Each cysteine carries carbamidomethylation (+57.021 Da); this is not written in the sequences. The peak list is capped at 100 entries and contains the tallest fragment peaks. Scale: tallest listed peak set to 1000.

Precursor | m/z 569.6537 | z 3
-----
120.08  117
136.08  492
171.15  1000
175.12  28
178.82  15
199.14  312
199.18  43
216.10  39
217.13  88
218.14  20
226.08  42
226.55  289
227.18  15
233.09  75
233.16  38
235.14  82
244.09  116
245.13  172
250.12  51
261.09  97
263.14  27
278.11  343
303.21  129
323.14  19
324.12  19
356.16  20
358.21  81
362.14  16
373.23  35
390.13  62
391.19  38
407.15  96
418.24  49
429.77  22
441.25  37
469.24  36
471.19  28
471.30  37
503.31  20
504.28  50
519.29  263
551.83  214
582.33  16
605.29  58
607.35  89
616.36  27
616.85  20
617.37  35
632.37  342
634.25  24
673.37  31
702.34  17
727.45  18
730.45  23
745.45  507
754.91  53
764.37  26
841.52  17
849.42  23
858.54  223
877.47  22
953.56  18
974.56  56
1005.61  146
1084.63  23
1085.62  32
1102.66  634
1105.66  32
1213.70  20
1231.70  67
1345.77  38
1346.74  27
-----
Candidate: VVYNEPFILITDRK
Chance of being right: 99%
PTMs: none
Molecular formula: C80H127N19O22
Calculated monoisotopic mass: 1705.9403 Da
Mass error: -0.6 ppm
Share of listed intensity explained: 83%
Taxon: Fervidobacterium changbaicum
Assigned peaks: 303.21 -> y2, 418.24 -> y3, 519.29 -> y4, 632.37 -> y5, 745.45 -> y6, 373.23 -> y6^2+, 858.54 -> y7, 429.77 -> y7^2+, 1005.61 -> y8, 503.31 -> y8^2+, 1102.66 -> y9, 551.83 -> y9^2+, 1231.70 -> y10, 616.36 -> y10^2+, 1345.77 -> y11, 673.37 -> y11^2+, 754.91 -> y12^2+, 199.14 -> b2, 605.29 -> b5, 702.34 -> b6, 849.42 -> b7, 727.45 -> y6-H2O, 841.52 -> y7-NH3, 1084.63 -> y9-H2O, 1085.62 -> y9-NH3, 1213.70 -> y10-H2O, 607.35 -> y10-H2O^2+, 171.15 -> a2, 216.10 -> internal NE-CO, 217.13 -> internal PF-CO, 226.08 -> internal NE-H2O, 235.14 -> internal VY-CO, 244.09 -> internal NE, 245.13 -> internal PF, 250.12 -> internal YN-CO, 263.14 -> internal VY, 278.11 -> internal YN, 358.21 -> internal PFI, 407.15 -> internal YNE, 471.30 -> internal PFIL, 120.08 -> imm. F, 136.08 -> imm. Y

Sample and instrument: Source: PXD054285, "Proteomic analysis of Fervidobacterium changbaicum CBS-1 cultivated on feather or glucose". The sample was taken from Fervidobacterium changbaicum. The sample: strain: CBS-1; genome: CP026721. Protease for the digest: trypsin. Note that the instrument was Orbitrap Exploris 480.